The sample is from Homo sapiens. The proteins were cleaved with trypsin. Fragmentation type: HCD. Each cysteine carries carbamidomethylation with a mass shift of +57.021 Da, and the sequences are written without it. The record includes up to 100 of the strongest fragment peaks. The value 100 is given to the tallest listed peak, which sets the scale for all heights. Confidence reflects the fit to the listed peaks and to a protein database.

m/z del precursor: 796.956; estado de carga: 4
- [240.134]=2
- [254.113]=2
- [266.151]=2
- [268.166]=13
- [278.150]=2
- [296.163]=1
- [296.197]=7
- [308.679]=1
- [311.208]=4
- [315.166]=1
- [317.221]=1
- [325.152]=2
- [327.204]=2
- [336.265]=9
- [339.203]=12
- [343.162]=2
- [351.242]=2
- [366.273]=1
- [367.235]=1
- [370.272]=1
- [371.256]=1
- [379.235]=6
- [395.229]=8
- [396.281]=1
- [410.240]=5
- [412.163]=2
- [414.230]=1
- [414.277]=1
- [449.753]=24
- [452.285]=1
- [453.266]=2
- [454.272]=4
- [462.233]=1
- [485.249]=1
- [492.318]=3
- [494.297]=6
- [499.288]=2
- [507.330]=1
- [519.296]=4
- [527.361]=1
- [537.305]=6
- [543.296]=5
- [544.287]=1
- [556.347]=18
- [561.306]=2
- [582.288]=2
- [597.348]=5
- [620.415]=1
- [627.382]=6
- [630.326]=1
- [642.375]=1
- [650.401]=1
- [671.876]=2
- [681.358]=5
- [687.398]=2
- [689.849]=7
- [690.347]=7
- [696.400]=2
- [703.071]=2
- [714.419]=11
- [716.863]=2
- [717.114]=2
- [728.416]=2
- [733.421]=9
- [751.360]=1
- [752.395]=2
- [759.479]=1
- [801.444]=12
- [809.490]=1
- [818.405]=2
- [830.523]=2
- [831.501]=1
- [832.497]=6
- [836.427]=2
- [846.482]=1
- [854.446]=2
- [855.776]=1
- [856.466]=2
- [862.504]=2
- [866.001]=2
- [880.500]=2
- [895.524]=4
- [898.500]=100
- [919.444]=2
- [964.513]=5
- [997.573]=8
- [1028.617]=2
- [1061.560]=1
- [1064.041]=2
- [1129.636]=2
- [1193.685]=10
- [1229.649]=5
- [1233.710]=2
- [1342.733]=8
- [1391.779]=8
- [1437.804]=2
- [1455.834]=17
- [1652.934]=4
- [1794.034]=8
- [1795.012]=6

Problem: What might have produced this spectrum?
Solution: VVQSFSTSKPPAILPVAAPTPVVPSSAPAAVAK [confident, 99%]

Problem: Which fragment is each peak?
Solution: 240.134 (internal AAP), 266.151 (internal PPA), 268.166 (internal PVA), 278.150 (internal PTP-H2O), 296.163 (internal PTP), 296.197 (internal PVV), 315.166 (internal VQS), 317.221 (y3), 327.204 (b3), 339.203 (internal PVAA), 343.162 (internal PSSA), 379.235 (internal PPAI), 395.229 (internal PTPV), 410.240 (internal SKPP), 414.230 (b4), 449.753 (y10++), 462.233 (internal VQSF), 492.318 (internal PPAIL), 494.297 (internal PTPVV), 499.288 (y11++), 537.305 (internal PVAAPT), 543.296 (b5-H2O), 544.287 (b5-NH3), 556.347 (y6), 561.306 (b5), 597.348 (y13++), 627.382 (y7), 630.326 (b6-H2O), 671.876 (b13++), 687.398 (y15-H2O++), 696.400 (y15++), 714.419 (y8), 728.416 (b14++), 801.444 (y9), 818.405 (b8-H2O), 836.427 (b8), 846.482 (y27+++), 880.500 (y10-H2O), 898.500 (y10), 964.513 (b9), 997.573 (y11), 1061.560 (b10), 1193.685 (y13), 1229.649 (b12), 1342.733 (b13), 1391.779 (y15), 1437.804 (b14-H2O), 1455.834 (b14), 1794.034 (b18)

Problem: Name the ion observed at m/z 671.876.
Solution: The peak at m/z 671.876 is assigned to b13++, which represents the first 13 residues (VVQSFSTSKPPAI), charge 2+.

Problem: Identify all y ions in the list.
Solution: y3, y6, y7, y8, y9, y10, y11, y13, y15 and y27.